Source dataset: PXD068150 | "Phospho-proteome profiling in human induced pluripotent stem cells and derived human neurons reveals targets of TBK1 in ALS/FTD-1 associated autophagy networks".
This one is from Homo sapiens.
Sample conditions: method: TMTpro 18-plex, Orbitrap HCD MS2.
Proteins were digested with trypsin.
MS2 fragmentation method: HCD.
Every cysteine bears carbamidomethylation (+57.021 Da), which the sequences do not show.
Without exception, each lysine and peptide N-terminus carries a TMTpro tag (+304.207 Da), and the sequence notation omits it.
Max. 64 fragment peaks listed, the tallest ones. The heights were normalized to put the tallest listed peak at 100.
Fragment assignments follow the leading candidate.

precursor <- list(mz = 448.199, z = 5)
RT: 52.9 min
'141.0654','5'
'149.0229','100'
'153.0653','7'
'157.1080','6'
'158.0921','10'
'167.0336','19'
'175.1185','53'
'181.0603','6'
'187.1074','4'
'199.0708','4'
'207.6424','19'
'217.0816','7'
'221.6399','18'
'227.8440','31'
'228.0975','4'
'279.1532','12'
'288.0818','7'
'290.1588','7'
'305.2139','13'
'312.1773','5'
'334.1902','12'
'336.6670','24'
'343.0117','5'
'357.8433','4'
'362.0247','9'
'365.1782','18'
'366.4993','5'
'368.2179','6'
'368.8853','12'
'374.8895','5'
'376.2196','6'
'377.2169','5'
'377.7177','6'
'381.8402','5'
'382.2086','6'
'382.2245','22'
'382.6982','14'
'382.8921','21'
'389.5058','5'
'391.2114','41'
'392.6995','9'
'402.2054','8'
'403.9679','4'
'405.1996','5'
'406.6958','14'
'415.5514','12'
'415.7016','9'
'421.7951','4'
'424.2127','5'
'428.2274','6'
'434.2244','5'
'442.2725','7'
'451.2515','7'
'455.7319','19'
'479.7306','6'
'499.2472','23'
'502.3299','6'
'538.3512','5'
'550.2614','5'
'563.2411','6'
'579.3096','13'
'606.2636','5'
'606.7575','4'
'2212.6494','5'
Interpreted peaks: 157.1080 (y1-H2O), 158.0921 (y1-NH3), 175.1185 (y1), 199.0708 (internal SE-H2O), 217.0816 (internal SE), 221.6399 (b1++), 279.1532 (b2++), 288.0818 (internal DDG), 290.1588 (y5-NH3++), 305.2139 (cleaved tag), 334.1902 (y6++), 336.6670 (b3++), 365.1782 (b4++), 382.6982 (y7-NH3++), 391.2114 (y7++), 406.6958 (b5-H2O++), 415.7016 (b5++), 442.2725 (b1), 451.2515 (y3-NH3), 455.7319 (y8++), 479.7306 (b6++), 499.2472 (y9++), 579.3096 (y5-NH3)
Top hit: HDDGTQS(+79.97)DSENAGAHRR (prob. 80%) or HDDGT(+79.97)QSDSENAGAHRR (prob. 10%) or HDDGTQSDS(+79.97)ENAGAHRR (prob. 5%)
The site of the modification is ambiguous.
Protein's organism: Homo sapiens
Observed mass: 2235.959 Da